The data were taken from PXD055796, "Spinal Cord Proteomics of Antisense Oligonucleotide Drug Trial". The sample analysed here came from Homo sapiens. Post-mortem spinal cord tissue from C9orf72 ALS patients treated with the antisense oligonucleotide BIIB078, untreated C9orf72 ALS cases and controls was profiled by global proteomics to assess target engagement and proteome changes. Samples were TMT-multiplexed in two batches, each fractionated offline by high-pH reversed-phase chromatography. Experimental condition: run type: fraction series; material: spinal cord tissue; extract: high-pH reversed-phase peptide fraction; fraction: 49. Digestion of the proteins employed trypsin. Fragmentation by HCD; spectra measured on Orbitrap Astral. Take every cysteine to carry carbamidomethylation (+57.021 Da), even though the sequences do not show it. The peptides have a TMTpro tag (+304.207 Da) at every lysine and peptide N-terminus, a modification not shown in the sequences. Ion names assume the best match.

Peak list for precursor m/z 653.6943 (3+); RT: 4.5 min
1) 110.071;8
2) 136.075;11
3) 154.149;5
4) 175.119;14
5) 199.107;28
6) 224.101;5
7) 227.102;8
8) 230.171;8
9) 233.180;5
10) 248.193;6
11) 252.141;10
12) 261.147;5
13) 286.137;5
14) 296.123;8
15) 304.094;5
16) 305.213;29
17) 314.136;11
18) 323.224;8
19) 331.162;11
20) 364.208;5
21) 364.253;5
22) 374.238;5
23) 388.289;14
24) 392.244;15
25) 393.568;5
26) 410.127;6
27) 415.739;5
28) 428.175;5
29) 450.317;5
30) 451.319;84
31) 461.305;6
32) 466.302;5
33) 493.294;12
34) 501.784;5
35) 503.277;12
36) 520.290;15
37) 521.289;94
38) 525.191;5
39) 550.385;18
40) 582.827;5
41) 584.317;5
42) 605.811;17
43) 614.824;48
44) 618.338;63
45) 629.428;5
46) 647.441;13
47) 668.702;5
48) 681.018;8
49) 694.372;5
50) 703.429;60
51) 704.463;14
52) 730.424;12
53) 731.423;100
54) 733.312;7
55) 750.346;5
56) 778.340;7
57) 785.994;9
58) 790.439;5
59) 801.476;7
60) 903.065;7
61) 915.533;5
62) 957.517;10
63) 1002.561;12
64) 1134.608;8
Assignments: 451.32 -> y1 +K, 550.39 -> y2 +V, 647.44 -> y3 +P, 704.46 -> y4 +G, 801.48 -> y5 +D(-18.01), 915.53 -> y6 +N, 1002.56 -> y7 +S, 501.78 -> y7++, 614.82 -> y9++ +PE, 392.24 -> b1 +S, 521.29 -> b2 +E, 618.34 -> b3 +P, 731.42 -> b4 +I, 957.52 -> b6 +PE, 629.43 -> y3-H2O, 605.81 -> y9-H2O++, 503.28 -> b2-H2O, 364.25 -> a1, 493.29 -> a2, 703.43 -> a4, 199.11 -> EP-CO internal, 227.10 -> EP internal, 296.12 -> PES-H2O internal, 314.14 -> PES internal, 428.18 -> PESN internal, 525.19 -> PESND(-18.01) internal, 305.21 -> cleaved tag
Putative peptide: SEPIPESND(-18.01)GPVK
Est. probability: 75%
Lower-ranked matches: SEPIPES(-18.01)NDGPVK, 15%